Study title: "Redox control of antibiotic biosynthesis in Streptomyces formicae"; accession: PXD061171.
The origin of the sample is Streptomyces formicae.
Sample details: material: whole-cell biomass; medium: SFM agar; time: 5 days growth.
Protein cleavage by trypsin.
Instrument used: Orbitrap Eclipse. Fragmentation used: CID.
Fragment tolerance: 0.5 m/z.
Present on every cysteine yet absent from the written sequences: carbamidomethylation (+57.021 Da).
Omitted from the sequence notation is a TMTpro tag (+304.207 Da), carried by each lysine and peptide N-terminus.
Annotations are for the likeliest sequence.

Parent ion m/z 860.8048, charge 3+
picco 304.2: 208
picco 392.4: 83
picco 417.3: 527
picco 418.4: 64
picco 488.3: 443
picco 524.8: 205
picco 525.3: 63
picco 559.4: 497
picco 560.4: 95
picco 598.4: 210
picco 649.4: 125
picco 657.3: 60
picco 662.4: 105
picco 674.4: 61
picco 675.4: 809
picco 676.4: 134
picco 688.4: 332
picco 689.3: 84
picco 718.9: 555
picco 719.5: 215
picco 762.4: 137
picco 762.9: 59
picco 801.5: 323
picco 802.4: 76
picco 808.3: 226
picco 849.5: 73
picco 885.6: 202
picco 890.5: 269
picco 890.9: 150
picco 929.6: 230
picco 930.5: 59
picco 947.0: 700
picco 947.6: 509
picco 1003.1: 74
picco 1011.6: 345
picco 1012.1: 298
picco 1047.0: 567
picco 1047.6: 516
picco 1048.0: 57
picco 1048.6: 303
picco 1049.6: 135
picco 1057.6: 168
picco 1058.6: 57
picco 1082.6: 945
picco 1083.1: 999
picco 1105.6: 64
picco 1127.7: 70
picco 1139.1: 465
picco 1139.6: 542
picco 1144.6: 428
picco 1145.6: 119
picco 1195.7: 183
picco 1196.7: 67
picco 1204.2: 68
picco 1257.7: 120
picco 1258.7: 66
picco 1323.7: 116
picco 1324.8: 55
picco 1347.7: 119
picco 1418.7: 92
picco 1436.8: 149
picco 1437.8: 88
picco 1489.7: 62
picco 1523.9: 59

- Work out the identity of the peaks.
  304.2	y2
417.3	y3
488.3	y4
559.4	y5
688.4	y6
801.5	y7
929.6	y8
1057.6	y9
1144.6	y10
1257.7	y11
392.4	b1
675.4	b4
885.6	b6
524.8	b7(2+)
1195.7	b8
598.4	b8(2+)
1323.7	b9
662.4	b9(2+)
1436.8	b10
718.9	b10(2+)
1523.9	b11
762.4	b11(2+)
890.5	b13(2+)
947.0	b14(2+)
1011.6	b15(2+)
1047.0	b16(2+)
1082.6	b17(2+)
1139.1	b18(2+)
1127.7	y10-17
418.4	y3 M+1
560.4	y5 M+1
676.4	b4 M+1
689.3	y6 M+1
802.4	y7 M+1
930.5	y8 M+1
1058.6	y9 M+1
1145.6	y10 M+1
1196.7	b8 M+1
1258.7	y11 M+1
1324.8	b9 M+1
1437.8	b10 M+1

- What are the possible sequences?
  - SSPVPLYFQLSQQLEAAIER - 0.99

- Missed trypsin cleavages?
  No missed sites.

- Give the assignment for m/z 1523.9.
  m/z 1523.9 represents b11, namely the first 11 residues (SSPVPLYFQLS), charge 1+.